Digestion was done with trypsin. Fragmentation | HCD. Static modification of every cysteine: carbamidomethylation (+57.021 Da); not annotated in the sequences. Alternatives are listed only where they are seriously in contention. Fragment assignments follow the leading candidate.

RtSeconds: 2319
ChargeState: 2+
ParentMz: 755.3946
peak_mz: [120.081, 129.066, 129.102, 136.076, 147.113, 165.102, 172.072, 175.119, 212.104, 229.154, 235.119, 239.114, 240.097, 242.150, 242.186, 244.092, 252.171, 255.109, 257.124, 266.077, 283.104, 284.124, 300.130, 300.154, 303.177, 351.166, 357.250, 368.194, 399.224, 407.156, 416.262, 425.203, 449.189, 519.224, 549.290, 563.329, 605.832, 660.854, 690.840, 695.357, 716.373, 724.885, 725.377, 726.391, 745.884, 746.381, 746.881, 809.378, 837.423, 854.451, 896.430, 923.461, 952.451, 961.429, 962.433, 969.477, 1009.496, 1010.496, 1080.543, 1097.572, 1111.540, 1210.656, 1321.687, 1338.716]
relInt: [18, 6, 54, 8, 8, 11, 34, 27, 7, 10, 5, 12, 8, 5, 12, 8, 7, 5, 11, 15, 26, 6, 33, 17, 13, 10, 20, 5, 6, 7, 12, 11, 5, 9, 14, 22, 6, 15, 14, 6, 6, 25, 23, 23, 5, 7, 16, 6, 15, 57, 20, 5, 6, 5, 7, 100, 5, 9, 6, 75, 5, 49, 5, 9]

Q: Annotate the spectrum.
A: y1 +R 175.119, y2 +Q 303.177, y3 +L 416.262, y4 +F 563.329, y5 +Y 726.391, y6 +Q 854.451, y7 +D 969.477, y8 +K 1097.572, y8^2 549.290, y9 +L 1210.656, y9^2 605.832, y10 +Q 1338.716, b1 +(carb)-Q 172.072, b2 +Q 300.130, y6-NH3 837.423, y7-NH3 952.451, y8-NH3 1080.543, y10-NH3 1321.687, y10-H2O^2 660.854, b2-NH3 283.104, p-H2O^2 746.381, p-NH3^2 746.881, internal QL 242.150, internal LK 242.186, internal DQ 244.092, internal DQY 407.156, imm. F 120.081, imm. Y 136.076

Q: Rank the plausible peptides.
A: (carb)-QQLKDQYFLQR
Match probability: 0.99

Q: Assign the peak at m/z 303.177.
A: m/z 303.177 is labelled y2, which refers to the last 2 residues (QR), charge 1+.

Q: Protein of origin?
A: Serine/threonine-protein kinase 10 (STK10, O94804), residues 760 to 770.

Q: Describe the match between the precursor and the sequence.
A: Referenced to the computed m/z of 755.3941, the error is +0.7 ppm.

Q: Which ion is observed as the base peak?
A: The signal at m/z 969.477 corresponds to y7, namely the last 7 residues (DQYFLQR), charge 1+.